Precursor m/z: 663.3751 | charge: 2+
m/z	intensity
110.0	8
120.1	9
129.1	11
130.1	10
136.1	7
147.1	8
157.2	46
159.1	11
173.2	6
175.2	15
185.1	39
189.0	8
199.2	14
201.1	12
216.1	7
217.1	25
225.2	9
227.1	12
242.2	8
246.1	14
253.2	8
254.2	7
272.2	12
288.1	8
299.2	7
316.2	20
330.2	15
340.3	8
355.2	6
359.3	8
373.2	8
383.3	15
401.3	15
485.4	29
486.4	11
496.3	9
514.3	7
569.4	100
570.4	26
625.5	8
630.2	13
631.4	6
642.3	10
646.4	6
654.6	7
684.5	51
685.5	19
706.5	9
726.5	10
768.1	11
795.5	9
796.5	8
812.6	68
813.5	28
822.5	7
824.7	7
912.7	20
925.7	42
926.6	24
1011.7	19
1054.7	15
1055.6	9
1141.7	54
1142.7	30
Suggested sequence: ALSELQDPLLAR
Confidence: confident
Modified residues: none
Monoisotopic mass: 1324.7351 Da
Species: Toxoplasma gondii
Precursor neutral mass: 1324.736 Da
Peak labels: 175.2 y1, 246.1 y2, 359.3 y3, 569.4 y5, 684.5 y6, 812.6 y7, 925.7 y8, 1054.7 y9, 1141.7 y10, 185.1 b2, 272.2 b3, 401.3 b4, 514.3 b5, 642.3 b6, 795.5 y7-NH3, 383.3 b4-H2O, 496.3 b5-H2O, 157.2 a2, 373.2 a4, 654.6 prec-H2O 2+, 570.4 y5 M+1, 685.5 y6 M+1, 813.5 y7 M+1, 926.6 y8 M+1, 1055.6 y9 M+1, 1142.7 y10 M+1

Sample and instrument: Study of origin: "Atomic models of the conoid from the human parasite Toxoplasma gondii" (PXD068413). This sample is of Toxoplasma gondii origin. Protein digestion was performed with trypsin. Acquisition was done on Orbitrap Eclipse. The fragment scans are low resolution (about ±0.5 m/z).